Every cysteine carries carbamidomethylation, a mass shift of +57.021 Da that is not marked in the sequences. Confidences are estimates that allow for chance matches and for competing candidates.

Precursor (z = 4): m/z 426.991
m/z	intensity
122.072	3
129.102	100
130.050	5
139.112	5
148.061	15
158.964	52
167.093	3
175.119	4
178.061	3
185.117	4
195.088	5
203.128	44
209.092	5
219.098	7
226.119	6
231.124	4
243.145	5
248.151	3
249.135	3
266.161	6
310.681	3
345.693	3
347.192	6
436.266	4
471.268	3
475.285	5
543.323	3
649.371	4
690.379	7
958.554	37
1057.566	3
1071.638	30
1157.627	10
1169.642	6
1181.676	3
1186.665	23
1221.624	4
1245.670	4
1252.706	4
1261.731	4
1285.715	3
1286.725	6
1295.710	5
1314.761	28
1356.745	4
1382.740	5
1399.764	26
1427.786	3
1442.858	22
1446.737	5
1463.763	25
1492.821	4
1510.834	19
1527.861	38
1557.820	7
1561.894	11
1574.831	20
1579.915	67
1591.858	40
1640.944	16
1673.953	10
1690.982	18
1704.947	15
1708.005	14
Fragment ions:
- y1-H2O+, 130.050
- y1+, 148.061
- y2+, 219.098
- y6++, 345.693
- y3+, 347.192
- y4+, 475.285
- y6+, 690.379
- y9-NH3+, 1057.566
- y10-CH4SO+, 1157.627
- y10+, 1221.624
- y11-CH4SO+, 1285.715
- y12-CH4SO+, 1399.764
- y12-NH3+, 1446.737
- y12+, 1463.763
- y13-CH4SO+, 1527.861
- y13-NH3+, 1574.831
- y13+, 1591.858
- precursor+, 1704.947
Candidate peptides:
  IKNKM[Oxidation]QQKSQKKAE [99%]
Modified residues: oxidation on M5
Elemental formula: C71H129N23O23S
Theoretical neutral mass: 1703.9352 Da
Matched intensity: 27%
Cleavages seen: 8 of 13
Taxon: Homo sapiens
Measured neutral mass: 1703.935 Da

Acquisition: Sample: Homo sapiens. Recorded for this sample: strain: HEK 293T cells (expression host); material: purified recombinant Sgk3 protein; extract: GluC digest. The digestion used Glu-C. The mass spectrometer was Q Exactive. Fragment peaks have been charge-reduced to 1+ wherever their charge could be determined.